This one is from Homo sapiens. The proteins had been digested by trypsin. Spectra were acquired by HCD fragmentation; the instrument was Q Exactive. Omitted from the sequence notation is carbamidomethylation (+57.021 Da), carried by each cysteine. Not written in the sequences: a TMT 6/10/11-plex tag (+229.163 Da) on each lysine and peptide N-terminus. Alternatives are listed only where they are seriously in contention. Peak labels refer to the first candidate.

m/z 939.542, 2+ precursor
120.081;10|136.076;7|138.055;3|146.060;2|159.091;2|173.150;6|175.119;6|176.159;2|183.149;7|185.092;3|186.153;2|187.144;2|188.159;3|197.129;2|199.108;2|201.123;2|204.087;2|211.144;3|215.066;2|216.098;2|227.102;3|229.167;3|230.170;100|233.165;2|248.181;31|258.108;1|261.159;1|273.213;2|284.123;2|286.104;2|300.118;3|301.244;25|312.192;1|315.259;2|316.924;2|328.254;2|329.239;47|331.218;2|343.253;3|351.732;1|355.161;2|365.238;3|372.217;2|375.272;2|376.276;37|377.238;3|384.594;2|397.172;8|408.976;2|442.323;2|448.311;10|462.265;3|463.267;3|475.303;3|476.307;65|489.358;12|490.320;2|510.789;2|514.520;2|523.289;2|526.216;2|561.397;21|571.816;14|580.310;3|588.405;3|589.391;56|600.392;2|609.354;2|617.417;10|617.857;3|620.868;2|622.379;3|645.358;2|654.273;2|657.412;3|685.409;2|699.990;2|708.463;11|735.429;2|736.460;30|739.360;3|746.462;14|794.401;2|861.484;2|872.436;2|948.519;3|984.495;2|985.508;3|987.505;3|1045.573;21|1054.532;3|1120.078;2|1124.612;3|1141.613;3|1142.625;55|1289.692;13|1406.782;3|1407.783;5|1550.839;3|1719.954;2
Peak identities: 376.28 [y1 +K], 489.36 [y2 +L], 617.42 [y3 +Q], 746.46 [y4 +E], 861.48 [y5 +D], 948.52 [y6 +S], 1045.57 [y7 +P], 523.29 [y7++], 1142.63 [y8 +P], 571.82 [y8++], 1289.69 [y9 +F], 329.24 [b1 +V], 476.31 [b2 +F], 589.39 [b3 +I], 736.46 [b4 +F], 600.39 [y3-NH3], 1124.61 [y8-H2O], 301.24 [a1], 448.31 [a2], 561.40 [a3], 708.46 [a4], 185.09 [int. PS], 233.17 [int. FI-CO], 258.11 [int. EQ], 261.16 [int. FI], 300.12 [int. PSD], 397.17 [int. PPSD], 526.22 [int. PPSDE], 654.27 [int. PPSDEQ], 120.08 [imm. F], 230.17 [whole tag]
Putative peptide: VFIFPPSDEQLK (99%)
Modifications: only the fixed ones | Theoretical neutral mass: 1877.0704 Da | Matched intensity: 74% | Cleavages seen: 11 of 11 | Order not shown by the fragments: none